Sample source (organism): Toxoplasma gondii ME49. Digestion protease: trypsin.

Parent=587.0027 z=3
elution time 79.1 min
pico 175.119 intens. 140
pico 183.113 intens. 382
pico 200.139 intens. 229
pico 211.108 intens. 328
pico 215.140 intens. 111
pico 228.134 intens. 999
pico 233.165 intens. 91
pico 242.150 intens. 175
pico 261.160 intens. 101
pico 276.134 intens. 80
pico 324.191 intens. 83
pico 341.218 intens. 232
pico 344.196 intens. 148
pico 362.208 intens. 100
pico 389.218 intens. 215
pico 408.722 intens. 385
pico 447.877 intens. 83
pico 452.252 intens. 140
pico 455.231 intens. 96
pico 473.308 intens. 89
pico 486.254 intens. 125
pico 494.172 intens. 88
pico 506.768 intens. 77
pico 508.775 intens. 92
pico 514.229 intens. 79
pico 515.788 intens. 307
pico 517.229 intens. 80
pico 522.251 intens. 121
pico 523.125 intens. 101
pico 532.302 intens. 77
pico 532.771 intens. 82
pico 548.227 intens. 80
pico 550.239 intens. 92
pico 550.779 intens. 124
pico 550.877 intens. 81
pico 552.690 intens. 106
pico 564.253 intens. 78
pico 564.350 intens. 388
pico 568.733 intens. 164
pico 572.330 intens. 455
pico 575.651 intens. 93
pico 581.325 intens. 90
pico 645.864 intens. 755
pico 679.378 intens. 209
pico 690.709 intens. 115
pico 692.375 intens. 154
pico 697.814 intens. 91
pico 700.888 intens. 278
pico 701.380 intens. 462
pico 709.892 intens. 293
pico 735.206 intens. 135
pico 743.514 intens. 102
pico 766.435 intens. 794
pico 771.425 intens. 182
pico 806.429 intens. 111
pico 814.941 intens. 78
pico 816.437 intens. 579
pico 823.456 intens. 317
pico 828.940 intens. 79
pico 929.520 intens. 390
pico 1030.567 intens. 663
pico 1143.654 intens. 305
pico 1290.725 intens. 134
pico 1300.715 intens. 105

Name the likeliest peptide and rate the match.
LNLQFLTIHDYLLR (confident, 99%)

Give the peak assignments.
- 175.119: y1
- 200.139: a2
- 211.108: b2-NH3
- 215.140: internal LT
- 228.134: b2
- 233.165: internal FL-CO
- 242.150: internal LQ
- 261.160: internal FL
- 276.134: internal QF
- 324.191: b3-NH3
- 341.218: b3
- 344.196: internal FLT-H2O
- 362.208: internal FLT
- 389.218: internal LQF
- 408.722: y6(2+)
- 452.252: b4-NH3
- 515.788: y8(2+)
- 532.302: b9-NH3(2+)
- 564.350: y4
- 572.330: y9(2+)
- 581.325: parent-NH3(3+)
- 645.864: y10(2+)
- 679.378: y5
- 700.888: y11-H2O(2+)
- 701.380: y11-NH3(2+)
- 709.892: y11(2+)
- 766.435: y12(2+)
- 814.941: y13-NH3(2+)
- 816.437: y6
- 823.456: y13(2+)
- 929.520: y7
- 1030.567: y8
- 1143.654: y9
- 1290.725: y10

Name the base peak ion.
The signal at m/z 228.134 corresponds to b2, namely the first 2 residues (LN), charge 1+.